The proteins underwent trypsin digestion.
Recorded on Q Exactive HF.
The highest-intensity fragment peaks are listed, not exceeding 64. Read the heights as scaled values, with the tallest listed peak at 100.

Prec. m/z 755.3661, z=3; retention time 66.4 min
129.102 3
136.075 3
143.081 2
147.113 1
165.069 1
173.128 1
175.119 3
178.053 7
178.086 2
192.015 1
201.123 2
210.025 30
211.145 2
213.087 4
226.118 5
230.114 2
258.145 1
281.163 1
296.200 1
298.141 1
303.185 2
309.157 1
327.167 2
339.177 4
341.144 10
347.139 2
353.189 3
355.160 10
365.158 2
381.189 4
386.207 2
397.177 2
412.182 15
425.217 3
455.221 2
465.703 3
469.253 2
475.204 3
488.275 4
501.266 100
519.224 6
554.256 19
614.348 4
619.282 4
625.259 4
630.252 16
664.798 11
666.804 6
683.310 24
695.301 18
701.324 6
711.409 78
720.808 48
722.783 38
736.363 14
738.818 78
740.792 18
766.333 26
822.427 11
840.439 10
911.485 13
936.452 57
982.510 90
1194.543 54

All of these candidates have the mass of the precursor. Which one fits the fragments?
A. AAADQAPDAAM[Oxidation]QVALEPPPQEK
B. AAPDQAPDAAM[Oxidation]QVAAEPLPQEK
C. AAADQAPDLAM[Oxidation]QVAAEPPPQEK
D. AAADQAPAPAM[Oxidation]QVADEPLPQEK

B - AAPDQAPDAAM[Oxidation]QVAAEPLPQEK.

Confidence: high
Fragment annotation: [(147.113, "y1"), (501.266, "y4"), (614.348, "y5"), (711.409, "y6"), (840.439, "y7"), (911.485, "y8"), (982.510, "y9"), (143.081, "b2"), (355.160, "b4"), (554.256, "b6"), (766.333, "b8"), (129.102, "y1-18"), (258.145, "y2-18"), (386.207, "y3-18"), (822.427, "y7-18"), (327.167, "a4"), (211.145, "PL internal"), (213.087, "PD internal"), (226.118, "PQ internal"), (298.141, "AEP internal"), (341.144, "PDQ internal"), (347.139, "AM[Oxidation]Q internal"), (412.182, "APDQ internal"), (630.252, "PDAAM[Oxidation]Q internal")]